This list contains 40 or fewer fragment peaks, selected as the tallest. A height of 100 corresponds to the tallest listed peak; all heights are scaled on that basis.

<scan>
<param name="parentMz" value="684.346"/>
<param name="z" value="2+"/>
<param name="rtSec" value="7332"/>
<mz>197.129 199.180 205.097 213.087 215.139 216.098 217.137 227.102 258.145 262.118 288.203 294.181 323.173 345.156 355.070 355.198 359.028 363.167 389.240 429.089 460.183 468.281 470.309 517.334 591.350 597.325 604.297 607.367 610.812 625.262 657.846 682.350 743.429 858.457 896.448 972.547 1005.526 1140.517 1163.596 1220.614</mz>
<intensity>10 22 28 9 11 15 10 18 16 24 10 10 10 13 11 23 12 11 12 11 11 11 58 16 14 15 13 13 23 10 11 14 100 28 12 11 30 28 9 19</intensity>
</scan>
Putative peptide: FGGTFDPEKLEK (confidence 99%)
Measured neutral mass: 1366.677 Da
Annotation: 743.429 [y6] | 1005.526 [y8] | 858.457 [y7] | 205.097 [b2] | 262.118 [b3] | 610.812 [y11^2+] | 355.198 [internal PEK] | 1220.614 [y11] | 227.102 [internal PE] | 517.334 [y4] | 258.145 [y2-18] | 597.325 [internal PEKLE] | 216.098 [internal GGT] | 345.156 [b4-18] | 389.240 [y3] | 468.281 [internal PEKL] | 363.167 [b4] | 625.262 [b6] | 1163.596 [y10] | 213.087 [internal DP]

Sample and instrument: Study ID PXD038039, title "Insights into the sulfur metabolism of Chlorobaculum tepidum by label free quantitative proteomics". The sample material stems from Chlorobaculum tepidum TLS. Label-free proteomics of the green sulfur bacterium Chlorobaculum tepidum at different metabolic states: sulfur production (10 h), start (20 h) and end (40 h) of sulfur consumption after incubation. Whole cell lysates and purified extracellular sulfur globules were analysed. Sample details: material: whole cell lysate; time: 20 hours post incubation. Protein digestion was performed with trypsin. Fragmentation by HCD.